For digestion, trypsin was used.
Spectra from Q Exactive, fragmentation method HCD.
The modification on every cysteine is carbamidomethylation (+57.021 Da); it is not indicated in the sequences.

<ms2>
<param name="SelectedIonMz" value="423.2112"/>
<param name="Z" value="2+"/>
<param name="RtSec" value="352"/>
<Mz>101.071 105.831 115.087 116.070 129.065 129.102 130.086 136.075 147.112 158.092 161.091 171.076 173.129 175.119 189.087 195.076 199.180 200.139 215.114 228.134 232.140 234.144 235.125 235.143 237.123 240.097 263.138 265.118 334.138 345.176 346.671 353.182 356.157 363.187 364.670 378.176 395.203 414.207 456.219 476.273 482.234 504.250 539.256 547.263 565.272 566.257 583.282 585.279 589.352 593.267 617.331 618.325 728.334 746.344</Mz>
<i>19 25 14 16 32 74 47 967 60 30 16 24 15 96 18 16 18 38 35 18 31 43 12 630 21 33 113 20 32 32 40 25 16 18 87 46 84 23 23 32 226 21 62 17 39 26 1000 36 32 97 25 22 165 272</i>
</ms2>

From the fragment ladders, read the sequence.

The uncharged mass of the precursor at m/z 423.2112 (2+) is 844.408 Da.

y ladder (C-terminus first), start = water + proton (19.018):
y1 175.119: +156.101 = R
y2 232.140: +57.021 = G
y3 395.203: +163.063 = Y
y4 482.234: +87.031 = S
y5 583.282: +101.048 = T
y6 746.344: +163.062 = Y
Intact peptide (MH+) less the final y ion: 99.07 = V

Matched peptide: VYTSYGR. Calculated mass: 844.408 Da.

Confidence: 0.99
Explained peaks: Imm-Y 136.075, y1-NH3 158.092, internal TS-CO 161.091, internal TS-H2O 171.076, y1 175.119, internal TS 189.087, y2-NH3 215.114, y2 232.140, a2 235.143, internal YT-CO 237.123, b2 263.138, internal YT 265.118, y6-H2O++ 364.670, y3-NH3 378.176, y3 395.203, precursor-H2O++ 414.207, y4 482.234, y5-H2O 565.272, y5-NH3 566.257, y5 583.282, y6-H2O 728.334, y6 746.344